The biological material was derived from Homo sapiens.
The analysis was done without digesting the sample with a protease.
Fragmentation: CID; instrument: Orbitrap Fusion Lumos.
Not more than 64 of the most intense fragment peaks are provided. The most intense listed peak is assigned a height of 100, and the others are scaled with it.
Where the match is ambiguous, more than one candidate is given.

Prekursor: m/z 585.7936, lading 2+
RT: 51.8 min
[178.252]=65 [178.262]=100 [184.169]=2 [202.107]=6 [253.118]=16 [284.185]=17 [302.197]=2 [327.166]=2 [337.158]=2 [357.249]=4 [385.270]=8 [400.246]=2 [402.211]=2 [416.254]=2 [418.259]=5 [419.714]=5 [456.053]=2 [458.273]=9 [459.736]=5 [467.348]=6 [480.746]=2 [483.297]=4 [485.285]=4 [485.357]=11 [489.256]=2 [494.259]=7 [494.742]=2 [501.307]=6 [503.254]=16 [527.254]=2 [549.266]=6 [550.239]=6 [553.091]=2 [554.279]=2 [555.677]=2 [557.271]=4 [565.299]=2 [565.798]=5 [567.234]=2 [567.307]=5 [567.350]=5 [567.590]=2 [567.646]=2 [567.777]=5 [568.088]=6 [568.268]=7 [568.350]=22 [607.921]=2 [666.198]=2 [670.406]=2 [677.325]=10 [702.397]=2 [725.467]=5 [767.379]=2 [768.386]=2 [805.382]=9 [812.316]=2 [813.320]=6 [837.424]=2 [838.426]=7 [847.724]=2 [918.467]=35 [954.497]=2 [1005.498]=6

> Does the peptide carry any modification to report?
No modification to report.

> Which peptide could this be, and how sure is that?
1) SEKGFQQISF (confidence 0.99)

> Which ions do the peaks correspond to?
253.118 -> y2, 494.259 -> y4, 954.497 -> y8, 549.266 -> b5, 677.325 -> b6, 805.382 -> b7, 918.467 -> b8, 459.736 -> b8^2, 1005.498 -> b9, 503.254 -> b9^2, 327.166 -> b3-H2O, 494.742 -> b9-NH3^2